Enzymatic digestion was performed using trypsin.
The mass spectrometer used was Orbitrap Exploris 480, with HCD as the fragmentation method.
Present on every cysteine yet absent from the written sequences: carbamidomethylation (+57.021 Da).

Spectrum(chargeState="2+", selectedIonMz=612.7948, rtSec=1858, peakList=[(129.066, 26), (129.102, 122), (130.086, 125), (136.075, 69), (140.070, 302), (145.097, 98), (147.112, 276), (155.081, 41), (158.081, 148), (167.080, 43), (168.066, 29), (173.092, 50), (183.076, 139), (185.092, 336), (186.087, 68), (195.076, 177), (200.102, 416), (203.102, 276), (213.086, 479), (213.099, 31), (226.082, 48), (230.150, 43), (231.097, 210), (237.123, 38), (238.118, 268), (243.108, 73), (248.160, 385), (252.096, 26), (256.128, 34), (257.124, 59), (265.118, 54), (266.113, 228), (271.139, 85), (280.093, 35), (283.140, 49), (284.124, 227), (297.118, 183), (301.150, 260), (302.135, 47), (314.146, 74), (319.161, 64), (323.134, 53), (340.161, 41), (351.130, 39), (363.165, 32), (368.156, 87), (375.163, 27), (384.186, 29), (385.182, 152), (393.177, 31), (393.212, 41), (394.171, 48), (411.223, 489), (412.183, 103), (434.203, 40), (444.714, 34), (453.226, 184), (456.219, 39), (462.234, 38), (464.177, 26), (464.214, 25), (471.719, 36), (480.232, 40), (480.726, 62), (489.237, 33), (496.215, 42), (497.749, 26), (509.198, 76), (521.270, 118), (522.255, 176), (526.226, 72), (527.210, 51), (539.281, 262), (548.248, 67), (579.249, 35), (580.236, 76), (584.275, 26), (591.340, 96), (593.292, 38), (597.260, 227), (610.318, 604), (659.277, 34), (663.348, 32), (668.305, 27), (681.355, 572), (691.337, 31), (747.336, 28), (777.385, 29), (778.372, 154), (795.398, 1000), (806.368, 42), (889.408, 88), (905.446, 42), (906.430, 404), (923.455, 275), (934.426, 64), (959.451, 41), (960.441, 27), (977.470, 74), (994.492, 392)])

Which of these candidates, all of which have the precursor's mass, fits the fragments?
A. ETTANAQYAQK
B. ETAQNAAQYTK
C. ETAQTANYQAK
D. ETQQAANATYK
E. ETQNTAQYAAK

Answer: B
The counts of b and y ions that match are 4 for A, 13 for B, 8 for C, 5 for D and 4 for E.

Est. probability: 0.99
Marked peaks:
y1-H2O: 129.102
y1-NH3: 130.086
Imm-Y: 136.075
int(TA-CO): 145.097
y1: 147.112
int(TA-H2O): 155.081
int(TA): 173.092
int(NA): 186.087
int(AQ): 200.102
a2: 203.102
b2-H2O: 213.086
y2-H2O: 230.150
b2: 231.097
int(YT-CO): 237.123
int(QN): 243.108
y2: 248.160
int(NAA): 257.124
int(YT): 265.118
int(AAQ): 271.139
int(TAQ-H2O): 283.140
b3-H2O: 284.124
int(TAQ): 301.150
b3: 302.135
int(AQN): 314.146
int(AQY): 363.165
int(QYT-H2O): 375.163
int(AQNA): 385.182
int(QYT): 393.177
y3-H2O: 393.212
y3: 411.223
b4-H2O: 412.183
int(AAQY): 434.203
y8-H2O²⁺: 453.226
y8²⁺: 462.234
int(AQYT): 464.214
y9-NH3²⁺: 489.237
y9²⁺: 497.749
y4-H2O: 521.270
y4-NH3: 522.255
b5-H2O: 526.226
b5-NH3: 527.210
y4: 539.281
y5-NH3: 593.292
b6-H2O: 597.260
y5: 610.318
y6-H2O: 663.348
y6: 681.355
y7-H2O: 777.385
y7-NH3: 778.372
y7: 795.398
y8-H2O: 905.446
y8-NH3: 906.430
y8: 923.455
y9-NH3: 977.470
y9: 994.492